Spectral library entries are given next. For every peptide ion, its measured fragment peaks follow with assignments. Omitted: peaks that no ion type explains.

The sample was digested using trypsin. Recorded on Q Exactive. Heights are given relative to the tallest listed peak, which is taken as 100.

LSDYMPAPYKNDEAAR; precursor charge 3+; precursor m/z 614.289
136.08;100 "Imm-Y"
141.10;27 "internal PA-CO"
169.10;25 "internal PA"
173.13;35 "a2"
175.12;43 "y1"
183.11;18 "b2-H2O"
201.12;31 "b2"
251.10;35 "internal DY-CO"
279.10;19 "internal DY"
316.15;16 "b3"
366.13;33 "internal SDY"
446.24;30 "y4"
532.26;63 "y9++"
675.30;32 "y6"
803.40;33 "y7"
966.46;20 "y8"
1063.52;50 "y9"
1231.61;45 "y11"
Reliability: 99%